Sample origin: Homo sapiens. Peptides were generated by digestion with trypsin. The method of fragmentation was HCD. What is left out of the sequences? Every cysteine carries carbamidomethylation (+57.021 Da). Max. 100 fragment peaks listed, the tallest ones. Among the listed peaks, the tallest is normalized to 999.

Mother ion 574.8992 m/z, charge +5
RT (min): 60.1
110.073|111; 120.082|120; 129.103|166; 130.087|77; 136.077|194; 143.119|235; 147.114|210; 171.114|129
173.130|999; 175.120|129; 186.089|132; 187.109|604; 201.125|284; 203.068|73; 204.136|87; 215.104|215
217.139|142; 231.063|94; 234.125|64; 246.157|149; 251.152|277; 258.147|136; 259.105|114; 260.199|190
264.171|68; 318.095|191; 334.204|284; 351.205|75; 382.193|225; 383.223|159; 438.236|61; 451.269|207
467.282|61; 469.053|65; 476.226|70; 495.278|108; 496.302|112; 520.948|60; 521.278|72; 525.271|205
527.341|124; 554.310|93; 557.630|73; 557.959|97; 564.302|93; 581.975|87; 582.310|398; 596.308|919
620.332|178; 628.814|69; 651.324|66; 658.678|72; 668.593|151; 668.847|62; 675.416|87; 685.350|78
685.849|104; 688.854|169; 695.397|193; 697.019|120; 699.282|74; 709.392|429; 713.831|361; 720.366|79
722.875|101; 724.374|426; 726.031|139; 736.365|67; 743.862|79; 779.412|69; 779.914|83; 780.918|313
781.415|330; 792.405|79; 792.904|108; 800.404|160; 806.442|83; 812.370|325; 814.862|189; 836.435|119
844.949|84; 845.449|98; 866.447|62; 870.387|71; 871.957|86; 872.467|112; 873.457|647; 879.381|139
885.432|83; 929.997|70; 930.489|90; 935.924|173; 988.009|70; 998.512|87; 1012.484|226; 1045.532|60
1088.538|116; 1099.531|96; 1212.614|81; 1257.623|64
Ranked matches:
#1 SLLHMISNDIGQLACLHARLHSLDR: probable, 90%
Chemical formula: C122H204N40O36S2
Monoisotopic mass: 2869.4803 Da
Error: -7.2 ppm
Protein match: 4'-phosphopantetheine phosphatase (PANK4, Q9NVE7)
Stretches of unproven order: S1-L2, L3-H4, N8-D9, I10-G11, L13-A18, R19-D24
Interpreted peaks: 173.130: a2+ | 582.310: b5+ | 781.415: y13++ | 201.125: b2+ | 451.269: b4+ | 695.397: b6+ | 726.031: y19+++ | 175.120: y1+ | 697.019: y18+++ | 836.435: y14-H2O++ | 1088.538: y19++ | 110.073: Imm-H | 845.449: y14++ | 564.302: b5-H2O+ | 554.310: a5+ | 930.489: y16++ | 521.278: y13+++ | 988.009: b18++